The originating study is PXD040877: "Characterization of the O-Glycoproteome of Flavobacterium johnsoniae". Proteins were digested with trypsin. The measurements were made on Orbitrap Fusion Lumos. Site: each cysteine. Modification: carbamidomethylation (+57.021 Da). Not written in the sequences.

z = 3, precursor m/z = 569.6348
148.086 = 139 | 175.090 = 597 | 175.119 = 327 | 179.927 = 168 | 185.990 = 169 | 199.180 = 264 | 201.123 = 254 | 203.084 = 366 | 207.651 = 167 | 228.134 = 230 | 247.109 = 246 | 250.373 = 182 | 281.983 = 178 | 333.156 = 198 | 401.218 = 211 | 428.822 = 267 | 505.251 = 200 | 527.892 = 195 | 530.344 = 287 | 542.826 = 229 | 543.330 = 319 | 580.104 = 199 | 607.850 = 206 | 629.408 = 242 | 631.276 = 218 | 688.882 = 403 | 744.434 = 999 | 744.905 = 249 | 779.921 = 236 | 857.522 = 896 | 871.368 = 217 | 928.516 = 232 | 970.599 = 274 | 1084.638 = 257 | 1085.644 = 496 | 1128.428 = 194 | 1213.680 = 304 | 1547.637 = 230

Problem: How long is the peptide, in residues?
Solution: Peptide length = 14 residues.

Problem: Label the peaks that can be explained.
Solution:
175.119 → y1 +R
530.344 → y4 +LNK
629.408 → y5 +V
744.434 → y6 +D
857.522 → y7 +L
970.599 → y8 +L
1084.638 → y9 +N
542.826 → y9^2
1213.680 → y10 +E
688.882 → y11^2 +Y
203.084 → b2 +MA
779.921 → y13-NH3^2
175.090 → a2
228.134 → int(NL)

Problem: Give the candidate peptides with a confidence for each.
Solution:
* MAQYENLLDVLNKR [firm]